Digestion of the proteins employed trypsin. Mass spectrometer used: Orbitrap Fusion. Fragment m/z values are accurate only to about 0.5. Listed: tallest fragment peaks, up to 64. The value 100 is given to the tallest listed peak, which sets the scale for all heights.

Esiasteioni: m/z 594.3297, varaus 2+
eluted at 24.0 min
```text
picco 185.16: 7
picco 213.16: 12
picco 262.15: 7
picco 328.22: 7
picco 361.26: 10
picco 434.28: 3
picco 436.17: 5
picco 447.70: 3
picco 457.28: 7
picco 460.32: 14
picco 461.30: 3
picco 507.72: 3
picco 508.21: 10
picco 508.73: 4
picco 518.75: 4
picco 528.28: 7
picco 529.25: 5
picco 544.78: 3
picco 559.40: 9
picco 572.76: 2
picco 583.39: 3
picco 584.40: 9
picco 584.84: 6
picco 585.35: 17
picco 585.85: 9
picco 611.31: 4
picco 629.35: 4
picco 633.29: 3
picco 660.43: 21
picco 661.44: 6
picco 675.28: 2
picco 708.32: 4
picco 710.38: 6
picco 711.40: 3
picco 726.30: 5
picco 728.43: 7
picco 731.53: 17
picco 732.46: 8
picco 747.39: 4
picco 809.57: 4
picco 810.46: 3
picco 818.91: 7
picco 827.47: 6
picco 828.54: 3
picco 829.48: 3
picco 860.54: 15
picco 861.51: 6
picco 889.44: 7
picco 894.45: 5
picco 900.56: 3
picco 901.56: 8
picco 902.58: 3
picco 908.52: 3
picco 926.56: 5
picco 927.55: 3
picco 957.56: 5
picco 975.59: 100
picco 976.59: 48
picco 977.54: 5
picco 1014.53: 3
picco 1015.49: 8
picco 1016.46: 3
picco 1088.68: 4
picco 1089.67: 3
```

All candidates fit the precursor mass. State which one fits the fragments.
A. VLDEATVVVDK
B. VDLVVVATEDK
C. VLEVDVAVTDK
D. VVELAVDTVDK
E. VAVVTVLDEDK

A, peptide VLDEATVVVDK. The matched b and y ions number 18 for A, 6 for B, 8 for C, 11 for D and 4 for E.

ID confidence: confident
Peak assignments: a2 at 185.16, b2 at 213.16, y2 at 262.15, b3 at 328.22, y3 at 361.26, b4 at 457.28, y4 at 460.32, y4 iso1 at 461.30, b5 at 528.28, y5 at 559.40, precursor-H2O++ at 585.35, b6-H2O at 611.31, b6 at 629.35, y6 at 660.43, y6 iso1 at 661.44, b7-H2O at 710.38, b7-H2O iso1 at 711.40, b7 at 728.43, y7 at 731.53, y7 iso1 at 732.46, b8-H2O at 809.57, b8 at 827.47, b8 iso1 at 828.54, y8 at 860.54, y8 iso1 at 861.51, b9-H2O at 908.52, b9 at 926.56, b9 iso1 at 927.55, y9-H2O at 957.56, y9 at 975.59, y9 iso1 at 976.59, y10 at 1088.68, y10 iso1 at 1089.67